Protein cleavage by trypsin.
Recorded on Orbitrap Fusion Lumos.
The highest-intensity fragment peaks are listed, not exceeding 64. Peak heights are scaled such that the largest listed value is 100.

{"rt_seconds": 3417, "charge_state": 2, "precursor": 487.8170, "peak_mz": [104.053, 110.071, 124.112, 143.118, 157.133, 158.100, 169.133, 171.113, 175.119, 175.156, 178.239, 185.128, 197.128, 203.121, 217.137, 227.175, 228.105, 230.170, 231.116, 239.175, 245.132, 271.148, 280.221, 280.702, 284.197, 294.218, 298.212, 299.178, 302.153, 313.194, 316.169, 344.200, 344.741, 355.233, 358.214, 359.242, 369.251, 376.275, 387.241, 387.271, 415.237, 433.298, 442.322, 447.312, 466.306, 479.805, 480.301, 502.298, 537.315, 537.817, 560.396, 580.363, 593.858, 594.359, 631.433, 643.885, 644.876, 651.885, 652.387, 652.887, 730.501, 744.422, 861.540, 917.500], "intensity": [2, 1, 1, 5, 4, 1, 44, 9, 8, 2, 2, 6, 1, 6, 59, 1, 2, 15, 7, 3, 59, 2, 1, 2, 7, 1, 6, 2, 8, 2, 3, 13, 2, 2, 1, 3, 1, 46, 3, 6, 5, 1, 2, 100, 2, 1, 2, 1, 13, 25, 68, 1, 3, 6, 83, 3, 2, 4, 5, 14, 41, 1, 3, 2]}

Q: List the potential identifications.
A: LMVALAK(tmt) (99%)

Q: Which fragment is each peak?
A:
M immonium	104.053
internal-VA-28	143.118
internal-AL-28	157.133
internal-VA	171.113
internal-AL	185.128
internal-MV-28	203.121
a2	217.137
intact tag	230.170
internal-MV	231.116
b2	245.132
internal-VAL	284.197
internal-MVA	302.153
b3	344.200
internal-VALA	355.233
y1	376.275
a4	387.241
b4	415.237
y2	447.312
y3	560.396
y4	631.433
y5	730.501
y6	861.540

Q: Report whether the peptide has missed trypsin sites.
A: None present.

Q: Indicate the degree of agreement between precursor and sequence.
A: The calculated m/z comes out at 487.8171, for an error of -0.3 ppm.

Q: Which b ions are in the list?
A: b2, b3 and b4.